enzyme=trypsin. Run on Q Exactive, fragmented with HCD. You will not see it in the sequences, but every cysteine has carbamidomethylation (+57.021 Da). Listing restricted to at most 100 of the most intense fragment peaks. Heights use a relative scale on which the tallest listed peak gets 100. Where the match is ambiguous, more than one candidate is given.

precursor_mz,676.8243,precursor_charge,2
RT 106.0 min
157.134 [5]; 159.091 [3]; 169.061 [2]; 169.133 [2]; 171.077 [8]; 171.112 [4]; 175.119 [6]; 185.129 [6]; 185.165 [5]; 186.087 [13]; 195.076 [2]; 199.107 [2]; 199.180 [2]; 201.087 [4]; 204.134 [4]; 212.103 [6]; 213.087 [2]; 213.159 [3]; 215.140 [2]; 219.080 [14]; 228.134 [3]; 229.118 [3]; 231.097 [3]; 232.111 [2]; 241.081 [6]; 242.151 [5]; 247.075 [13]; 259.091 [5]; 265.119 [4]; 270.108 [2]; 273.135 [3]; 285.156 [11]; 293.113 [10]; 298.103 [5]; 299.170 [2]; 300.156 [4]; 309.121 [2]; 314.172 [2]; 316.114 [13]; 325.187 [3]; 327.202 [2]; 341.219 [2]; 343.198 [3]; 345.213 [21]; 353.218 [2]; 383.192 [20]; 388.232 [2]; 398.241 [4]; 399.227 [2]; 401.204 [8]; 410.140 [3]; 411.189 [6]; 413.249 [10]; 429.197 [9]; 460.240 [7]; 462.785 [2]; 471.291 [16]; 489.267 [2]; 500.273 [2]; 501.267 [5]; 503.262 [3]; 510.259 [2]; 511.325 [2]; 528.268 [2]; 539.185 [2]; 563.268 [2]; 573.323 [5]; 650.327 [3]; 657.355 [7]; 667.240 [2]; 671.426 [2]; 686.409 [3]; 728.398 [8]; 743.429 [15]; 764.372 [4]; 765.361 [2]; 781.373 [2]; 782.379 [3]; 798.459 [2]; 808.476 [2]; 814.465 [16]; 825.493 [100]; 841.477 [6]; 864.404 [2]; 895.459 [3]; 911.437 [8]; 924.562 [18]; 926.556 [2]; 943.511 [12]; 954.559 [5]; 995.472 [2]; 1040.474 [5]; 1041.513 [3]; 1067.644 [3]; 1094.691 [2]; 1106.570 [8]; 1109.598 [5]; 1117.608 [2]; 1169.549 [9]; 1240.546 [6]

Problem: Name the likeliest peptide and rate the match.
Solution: DMYEAGIIDPTK
Match probability: 99%

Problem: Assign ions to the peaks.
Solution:
a2: 219.080
int AGI: 242.151
b2: 247.075
y3-18: 327.202
y3: 345.213
y8-17^2+: 399.227
b3: 410.140
y4: 460.240
b4: 539.185
y5: 573.323
b6: 667.240
y6: 686.409
y7: 743.429
y8: 814.465
y9: 943.511
y10: 1106.570

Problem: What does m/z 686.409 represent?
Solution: At m/z 686.409 the ion is y6, which denotes the last 6 residues (IIDPTK), charge 1+.